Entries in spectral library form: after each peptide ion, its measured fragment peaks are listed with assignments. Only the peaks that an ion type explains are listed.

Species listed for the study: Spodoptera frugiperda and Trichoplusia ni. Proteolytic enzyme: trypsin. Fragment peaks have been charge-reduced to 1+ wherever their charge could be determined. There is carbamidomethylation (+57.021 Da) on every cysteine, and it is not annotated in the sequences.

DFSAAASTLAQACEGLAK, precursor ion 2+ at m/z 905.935
• 332.1248,"100" "b3-H2O"
• 235.1076,"82" "a2"
• 947.4601,"78" "y9"
• 263.1026,"56" "b2"
• 403.1597,"55" "b4-H2O"
• 748.3651,"54" "y7"
• 388.2556,"48" "y4"
• 1248.6246,"47" "y12"
• 677.3283,"45" "y6"
• 492.2086,"36" "b5"
• 1060.5453,"34" "y10"
• 1319.6614,"32" "y13"
• 230.1136,"32" "SAA internal"
• 350.1344,"32" "b3"
• 218.1499,"32" "y2"
• 876.4232,"31" "y8"
• 120.0809,"28" "immonium F"
• 1161.5929,"28" "y11"
• 563.2450,"26" "b6"
• 159.0764,"22" "SA internal"
• 859.3977,"21" "y8-NH3"
• 517.3002,"21" "y5"
• 147.1128,"19" "y1"
• 421.1709,"18" "b4"
• 347.1017,"18" "CEG internal"
• 474.1975,"17" "b5-H2O"
• 1390.6989,"16" "y14"
• 301.1502,"15" "SAAA internal"
• 143.0816,"14" "AA internal"
• 129.1023,"13" "y1-H2O"
• 212.1030,"11" "SAA-H2O internal"
• 545.2354,"10" "b6-H2O"
• 377.1833,"10" "FSAA internal"
• 130.0863,"9" "y1-NH3"
• 464.2147,"8" "a5"
• 200.1029,"8" "AQ internal"
• 460.1841,"7" "CEGL internal"
• 632.2668,"7" "b7-H2O"
• 232.0751,"6" "AC internal"
ID confidence: very high, 99%

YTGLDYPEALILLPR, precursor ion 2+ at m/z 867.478
• 1021.6395,"100" "y9"
• 1184.7035,"29" "y10"
• 136.0756,"27" "immonium Y"
• 1299.7305,"26" "y11"
• 304.1290,"25" "b3-H2O"
• 272.1721,"18" "y2"
• 237.1232,"16" "a2"
• 795.5443,"14" "y7"
• 265.1181,"13" "b2"
• 247.1076,"10" "b2-H2O"
• 286.1395,"10" "GLD internal"
• 1469.8359,"10" "y13"
• 387.1873,"9" "TGLD internal"
• 298.1387,"9" "PEA internal"
• 385.2555,"9" "y3"
• 322.1395,"8" "b3"
• 611.4234,"8" "y5"
• 498.3396,"8" "y4"
• 924.5886,"7" "y8"
• 637.3925,"6" "PEALIL internal"
• 724.5072,"6" "y6"
• 411.2229,"6" "PEAL internal"
• 407.2285,"5" "a4"
• 175.1189,"5" "y1"
• 255.1450,"5" "y2-NH3"
• 550.2504,"5" "b5"
• 524.3089,"5" "PEALI internal"
• 143.1178,"5" "GL-CO internal"
• 171.1129,"4" "GL internal"
• 532.2385,"4" "b5-H2O"
• 227.1023,"4" "PE internal"
• 229.1183,"2" "LD internal"
• 159.0765,"2" "TG internal"
• 522.2542,"2" "a5"
• 435.2205,"2" "b4"
• 201.1234,"2" "LD-CO internal"
ID confidence: very high, 99%

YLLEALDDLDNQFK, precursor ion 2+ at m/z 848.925
• 249.1598,"100" "a2"
• 277.1547,"93" "b2"
• 136.0757,"76" "immonium Y"
• 243.1332,"31" "LE internal"
• 994.4465,"29" "y8"
• 1178.5667,"26" "y10"
• 314.1713,"25" "LEA internal"
• 536.2831,"25" "y4"
• 1107.5302,"23" "y9"
• 129.1024,"19" "y1-H2O"
• 215.1390,"18" "LE-CO internal"
• 147.1127,"18" "y1"
• 879.4216,"18" "y7"
• 120.0809,"18" "immonium F"
• 764.3940,"16" "y6"
• 1307.6128,"15" "y11"
• 651.3101,"15" "y5"
• 294.1809,"14" "y2"
• 229.1181,"10" "LD internal"
• 201.1232,"9" "LD-CO internal"
• 199.1804,"9" "LL-CO internal"
• 1420.6892,"9" "y12"
• 405.2137,"9" "y3-NH3"
• 227.1756,"8" "LL internal"
• 344.1443,"8" "LDD internal"
• 130.0862,"8" "y1-NH3"
• 422.2411,"8" "y3"
• 390.2430,"7" "b3"
• 201.0867,"7" "EA internal"
• 243.1091,"6" "NQ internal"
• 519.2607,"6" "y4-NH3"
• 1289.6113,"5" "y11-H2O"
• 404.2299,"5" "y3-H2O"
• 356.2190,"5" "LLE internal"
• 427.2550,"5" "LLEA internal"
• 977.4193,"5" "y8-NH3"
ID confidence: very high, 99%

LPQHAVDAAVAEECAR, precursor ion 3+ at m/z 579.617
• 735.3061,"100" "y6"
• 664.2693,"54" "y5"
• 903.4666,"45" "b9"
• 535.2280,"43" "y4"
• 110.0714,"41" "immonium H"
• 175.1188,"39" "y1"
• 832.4318,"27" "b8"
• 761.3942,"25" "b7"
• 834.3748,"22" "y7"
• 406.1845,"21" "y3"
• 648.3090,"19" "PQHAVD internal"
• 133.0429,"15" "immonium C(cam)"
• 434.2130,"9" "PQHA internal"
• 875.4748,"9" "a9"
• 246.1564,"9" "y2"
• 646.2599,"8" "y5-H2O"
• 158.0922,"8" "y1-NH3"
• 533.2849,"8" "PQHAV internal"
• 547.3013,"7" "b5"
• 389.1590,"6" "y3-NH3"
ID confidence: very high, 99%

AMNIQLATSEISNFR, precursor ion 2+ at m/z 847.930
• 317.1277,"100" "b3"
• 1024.5059,"93" "y9"
• 1137.5902,"69" "y10"
• 1265.6486,"57" "y11"
• 953.4688,"54" "y8"
• 203.0851,"46" "b2"
• 200.1395,"44" "NI-CO internal"
• 175.0902,"35" "a2"
• 852.4211,"29" "y7"
• 175.1191,"27" "y1"
• 636.3472,"23" "y5"
• 523.2650,"22" "y4"
• 430.2126,"22" "b4"
• 402.2176,"22" "a4"
• 1248.6271,"20" "y11-NH3"
• 228.1345,"19" "NI internal"
• 242.1501,"18" "IQ internal"
• 246.0909,"18" "MN internal"
• 120.0811,"16" "immonium F"
• 765.3885,"14" "y6"
• 356.1931,"12" "NIQ internal"
• 1378.7354,"10" "y12"
• 541.2455,"10" "b5-NH3"
• 1006.4924,"10" "y9-H2O"
• 183.1131,"9" "IS-H2O internal"
• 322.1868,"8" "y2"
• 173.1287,"8" "IS-CO internal"
• 654.3297,"8" "b6-NH3"
• 1119.5750,"7" "y10-H2O"
• 436.2277,"7" "y3"
• 558.2697,"7" "b5"
• 313.1877,"7" "QLA internal"
• 201.1234,"6" "IS internal"
• 1247.6382,"6" "y11-H2O"
• 185.1287,"6" "LA internal"
• 359.1747,"6" "MNI internal"
• 214.1548,"5" "IQ-CO internal"
ID confidence: very high, 99%